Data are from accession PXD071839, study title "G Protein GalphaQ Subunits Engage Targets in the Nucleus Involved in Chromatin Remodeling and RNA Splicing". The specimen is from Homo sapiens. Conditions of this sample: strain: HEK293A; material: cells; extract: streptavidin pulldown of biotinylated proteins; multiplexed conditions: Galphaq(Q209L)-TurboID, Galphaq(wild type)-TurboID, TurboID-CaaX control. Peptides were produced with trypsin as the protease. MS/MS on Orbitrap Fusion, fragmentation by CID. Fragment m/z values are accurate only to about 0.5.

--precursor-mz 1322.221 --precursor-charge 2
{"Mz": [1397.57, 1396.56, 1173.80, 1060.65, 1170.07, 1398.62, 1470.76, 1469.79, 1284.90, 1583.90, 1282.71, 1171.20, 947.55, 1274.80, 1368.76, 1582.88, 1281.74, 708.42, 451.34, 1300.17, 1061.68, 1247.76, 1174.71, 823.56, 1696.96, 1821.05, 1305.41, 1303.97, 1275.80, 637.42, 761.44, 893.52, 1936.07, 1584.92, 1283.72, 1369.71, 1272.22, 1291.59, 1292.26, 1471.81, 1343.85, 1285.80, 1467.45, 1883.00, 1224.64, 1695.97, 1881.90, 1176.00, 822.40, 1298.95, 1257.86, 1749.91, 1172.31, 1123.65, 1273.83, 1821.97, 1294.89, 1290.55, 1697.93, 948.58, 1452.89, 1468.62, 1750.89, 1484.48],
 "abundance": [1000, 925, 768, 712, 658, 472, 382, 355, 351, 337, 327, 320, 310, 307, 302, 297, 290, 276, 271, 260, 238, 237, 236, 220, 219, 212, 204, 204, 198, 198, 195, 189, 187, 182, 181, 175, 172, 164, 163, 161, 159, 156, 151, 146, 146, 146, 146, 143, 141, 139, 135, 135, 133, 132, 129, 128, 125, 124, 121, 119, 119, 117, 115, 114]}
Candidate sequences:
1. (+304.21)-INTQWLLTSGTTEANAWK(+304.21) as its M+1 isotope: 55%
2. (+304.21)-IN(+0.98)TQWLLTSGTTEANAWK(+304.21): 10%
3. something else: 35%
Annotation (top candidate): y1 +K(+304.21) at 451.34, y2 +W at 637.42, y3 +A at 708.42, y4 +N at 822.40, y5 +A at 893.52, y7 +TE at 1123.65, y8 +T at 1224.64, y9 +G at 1281.74, y10 +S at 1368.76, y11 +T at 1469.79, y12 +L at 1582.88, y13 +L at 1695.97, y14 +W at 1881.90, b4 at 761.44, b5 +W at 947.55, b6 +L at 1060.65, b7 +L at 1173.80, b8 +T at 1274.80, b13 at 1749.91, b14 +A at 1821.05, b8-NH3 at 1257.86, b9-H2O at 1343.85, b5 iso1 at 948.58, b6 iso1 at 1061.68, b7 iso1 at 1174.71, b8 iso1 at 1275.80, y10 iso1 at 1369.71, y11 iso1 at 1470.76, y12 iso1 at 1583.90, b13 iso1 at 1750.89, b14 iso1 at 1821.97, y14 iso1 at 1883.00